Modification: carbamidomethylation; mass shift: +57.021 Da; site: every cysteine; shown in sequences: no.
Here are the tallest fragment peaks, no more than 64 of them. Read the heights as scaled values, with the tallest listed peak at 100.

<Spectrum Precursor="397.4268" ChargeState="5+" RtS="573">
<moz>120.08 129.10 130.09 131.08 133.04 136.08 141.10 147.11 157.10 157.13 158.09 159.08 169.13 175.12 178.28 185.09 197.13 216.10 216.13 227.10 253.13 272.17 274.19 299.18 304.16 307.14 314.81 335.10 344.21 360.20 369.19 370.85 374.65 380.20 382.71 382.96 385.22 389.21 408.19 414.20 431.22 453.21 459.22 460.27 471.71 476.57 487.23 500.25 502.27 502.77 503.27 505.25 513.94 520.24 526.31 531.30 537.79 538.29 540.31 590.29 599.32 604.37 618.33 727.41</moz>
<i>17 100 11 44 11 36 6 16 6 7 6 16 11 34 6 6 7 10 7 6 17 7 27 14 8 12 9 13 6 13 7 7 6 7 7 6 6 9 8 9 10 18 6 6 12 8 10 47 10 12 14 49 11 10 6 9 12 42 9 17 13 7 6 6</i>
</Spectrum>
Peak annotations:
mz,ion
147.11,y1 +K
307.14,y2 +C
408.19,y3 +T
505.25,y4 +P
253.13,y4^2+
618.33,y5 +I
159.08,b2 +SA
129.10,y1-18
130.09,y1-17
487.23,y4-18
131.08,a2
599.32,PSKSQA internal
133.04,Imm-C(cam)
Sequence: SAPSKSQAKPVGVKIPTCK
Probability correct: 0.90
Monoisotopic mass: 1982.0983 Da
Matched intensity: 34%
Source protein: Activator of 90 kDa heat shock protein ATPase homolog 1 (Ahsa1, Q8BK64)
Precursor neutral mass: 1982.098 Da
Residues the ladder does not order: S1-A2, P3-K14

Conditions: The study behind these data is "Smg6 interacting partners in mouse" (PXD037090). The sample was taken from Mus musculus. Recorded for this sample: material: chromatoid body from testis; genotype: control (Smg6 floxed, Ngn3-Cre negative); extract: DDX4 immunoprecipitation (chromatoid body isolation). Peptides were produced with trypsin as the protease. Measured on LTQ Orbitrap Elite (HCD).